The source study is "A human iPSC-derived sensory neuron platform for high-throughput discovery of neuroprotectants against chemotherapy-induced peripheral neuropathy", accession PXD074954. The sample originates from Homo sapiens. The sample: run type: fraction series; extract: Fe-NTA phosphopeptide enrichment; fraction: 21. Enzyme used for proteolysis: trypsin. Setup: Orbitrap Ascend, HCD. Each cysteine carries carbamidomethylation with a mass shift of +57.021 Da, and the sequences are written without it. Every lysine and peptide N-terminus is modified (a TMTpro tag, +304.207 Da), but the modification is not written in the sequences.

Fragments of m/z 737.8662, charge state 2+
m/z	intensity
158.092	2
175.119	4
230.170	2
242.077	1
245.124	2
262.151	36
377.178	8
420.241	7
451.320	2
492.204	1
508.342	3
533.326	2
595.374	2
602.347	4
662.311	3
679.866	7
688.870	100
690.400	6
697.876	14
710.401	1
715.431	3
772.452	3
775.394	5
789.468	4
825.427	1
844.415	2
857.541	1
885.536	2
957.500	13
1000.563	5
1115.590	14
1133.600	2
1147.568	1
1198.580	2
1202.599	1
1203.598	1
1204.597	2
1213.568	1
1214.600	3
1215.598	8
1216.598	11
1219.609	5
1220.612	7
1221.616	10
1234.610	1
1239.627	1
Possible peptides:
- DLS[+79.9663]LGLDDSR (90%)
Modified residues: phosphorylation on S3
Molecular formula: C52[13C]7H101N14[15N]2O25P
Monoisotopic mass: 1473.7037 Da
Precursor mass error: +9.6 ppm
Bond coverage: 8 of 9
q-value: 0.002
Protein: Cyclin-dependent kinase 13 (CDK13, Q14004)
Position in protein: 1046-1055
Organism: Homo sapiens
Residues whose order the peaks leave open: G5-L6
Fragment assignments: 158.092 is y1-NH3, 175.119 is y1, 245.124 is y2-NH3, 262.151 is y2, 377.178 is y3, 420.241 is b1, 492.204 is y4, 533.326 is b2, 602.347 is b3-H3PO4, 662.311 is y6, 688.870 is precursor-H3PO4++, 715.431 is b4-H3PO4, 772.452 is b5-H3PO4, 775.394 is y7, 844.415 is y8-H3PO4, 885.536 is b6-H3PO4, 957.500 is y9-H3PO4, 1000.563 is b7-H3PO4, 1115.590 is b8-H3PO4, 1213.568 is b8